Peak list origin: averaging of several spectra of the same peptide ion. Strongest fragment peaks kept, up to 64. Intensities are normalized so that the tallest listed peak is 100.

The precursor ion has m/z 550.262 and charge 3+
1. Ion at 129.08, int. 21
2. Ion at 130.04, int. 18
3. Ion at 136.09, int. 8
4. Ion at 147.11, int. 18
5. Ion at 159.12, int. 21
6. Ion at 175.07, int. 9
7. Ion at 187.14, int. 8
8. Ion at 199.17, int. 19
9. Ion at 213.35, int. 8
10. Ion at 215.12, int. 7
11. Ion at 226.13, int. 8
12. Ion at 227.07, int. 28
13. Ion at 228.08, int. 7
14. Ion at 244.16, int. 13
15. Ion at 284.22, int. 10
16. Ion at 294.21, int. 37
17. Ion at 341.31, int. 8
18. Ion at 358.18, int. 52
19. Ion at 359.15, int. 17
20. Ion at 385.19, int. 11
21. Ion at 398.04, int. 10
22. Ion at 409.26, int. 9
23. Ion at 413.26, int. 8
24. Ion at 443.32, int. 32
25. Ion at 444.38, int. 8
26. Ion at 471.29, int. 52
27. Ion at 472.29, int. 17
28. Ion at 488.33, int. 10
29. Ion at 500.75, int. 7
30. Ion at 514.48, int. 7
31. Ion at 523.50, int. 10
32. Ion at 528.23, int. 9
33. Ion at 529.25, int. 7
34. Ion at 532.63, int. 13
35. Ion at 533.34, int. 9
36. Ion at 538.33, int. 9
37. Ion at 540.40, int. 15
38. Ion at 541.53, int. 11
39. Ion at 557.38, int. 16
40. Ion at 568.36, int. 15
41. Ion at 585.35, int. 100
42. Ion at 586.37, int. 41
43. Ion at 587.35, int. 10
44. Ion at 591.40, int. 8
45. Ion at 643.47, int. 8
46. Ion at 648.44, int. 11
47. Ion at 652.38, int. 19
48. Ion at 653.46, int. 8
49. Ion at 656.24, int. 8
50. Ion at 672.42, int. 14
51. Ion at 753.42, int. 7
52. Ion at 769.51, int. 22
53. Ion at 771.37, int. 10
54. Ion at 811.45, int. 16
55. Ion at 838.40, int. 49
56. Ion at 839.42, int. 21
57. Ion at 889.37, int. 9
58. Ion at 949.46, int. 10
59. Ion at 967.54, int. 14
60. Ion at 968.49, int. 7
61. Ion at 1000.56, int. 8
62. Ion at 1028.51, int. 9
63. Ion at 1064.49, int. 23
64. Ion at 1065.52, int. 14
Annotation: y1-H2O+ or a1+ at 129.08, y1+ at 147.11, Imm-W at 159.12, b2-H2O+ at 226.13, b2+ at 244.16, y2+ at 294.21, b3+ at 358.18, b3+ iso1 at 359.15, y3+ at 409.26, a4+ at 443.32, b4+ at 471.29, b4+ iso1 at 472.29, y8++ at 532.63, y4+ at 538.33, a5+ at 557.38, b5-NH3+ at 568.36, b5+ at 585.35, b5+ iso1 at 586.37, y5+ at 652.38, y5+ iso1 at 653.46, b7+ at 811.45, y6+ at 838.40, y6+ iso1 at 839.42, y7-H2O+ at 949.46, y7+ at 967.54, y7+ iso1 at 968.49, y8+ at 1064.49, y8+ iso1 at 1065.52
Leading candidate: RSNLNPEWNEDFK
Assignment confidence: 99%
Runners-up: none close
Modifications: none
Matched intensity: 64%

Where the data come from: Taxon: Zea mays. For these spectra the fragmentation method was HCD. Fragments were measured at unit resolution, so match them within 0.5 m/z.